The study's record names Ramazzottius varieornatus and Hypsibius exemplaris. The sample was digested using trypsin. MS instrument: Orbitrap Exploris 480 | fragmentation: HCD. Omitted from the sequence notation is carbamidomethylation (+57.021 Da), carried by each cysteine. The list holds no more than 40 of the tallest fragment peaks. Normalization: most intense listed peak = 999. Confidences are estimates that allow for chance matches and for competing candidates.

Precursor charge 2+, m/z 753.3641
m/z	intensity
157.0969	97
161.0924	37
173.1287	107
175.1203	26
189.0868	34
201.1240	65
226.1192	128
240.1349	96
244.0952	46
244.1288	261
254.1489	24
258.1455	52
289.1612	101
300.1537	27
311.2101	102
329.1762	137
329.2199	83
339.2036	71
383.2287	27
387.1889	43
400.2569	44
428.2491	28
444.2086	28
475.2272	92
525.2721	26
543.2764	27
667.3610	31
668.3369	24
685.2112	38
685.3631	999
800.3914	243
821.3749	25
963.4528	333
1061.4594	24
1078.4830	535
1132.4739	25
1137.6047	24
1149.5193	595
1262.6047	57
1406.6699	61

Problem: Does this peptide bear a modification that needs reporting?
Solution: The answer is no.

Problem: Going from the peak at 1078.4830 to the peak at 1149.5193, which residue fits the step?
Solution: Measured gap 71.0363 versus residue mass 71.0371: a match to alanine (A).

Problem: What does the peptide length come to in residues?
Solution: Residues: 14.

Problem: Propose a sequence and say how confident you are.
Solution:
- VGSLADYDPLGENR: 0.99

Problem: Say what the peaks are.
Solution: 175.1203 y1, 289.1612 y2, 475.2272 y4, 685.3631 y6, 800.3914 y7, 963.4528 y8, 1078.4830 y9, 1149.5193 y10, 1262.6047 y11, 1406.6699 y13, 157.0969 b2, 244.1288 b3, 428.2491 b5, 543.2764 b6, 821.3749 b8, 667.3610 y6-H2O, 668.3369 y6-NH3, 1061.4594 y9-NH3, 1132.4739 y10-NH3, 226.1192 b3-H2O, 339.2036 b4-H2O, 525.2721 b6-H2O, 400.2569 a5, 173.1287 int SL-CO, 201.1240 int SL, 240.1349 int GSL-H2O, 244.0952 int EN, 258.1455 int GSL, 300.1537 int LAD, 387.1889 int SLAD

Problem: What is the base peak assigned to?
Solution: The peak at m/z 685.3631 is y6: the last 6 residues (PLGENR), charge 1+.

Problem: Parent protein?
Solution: SH3 domain-containing protein (RvY_05677-1, A0A1D1V1G8, Ramazzottius varieornatus), residues 237 to 250.

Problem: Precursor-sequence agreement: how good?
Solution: theoretical_mz=753.3652; error=-1.4 ppm.

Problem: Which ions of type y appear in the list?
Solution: y1, y2, y4, y6, y7, y8, y9, y10, y11 and y13.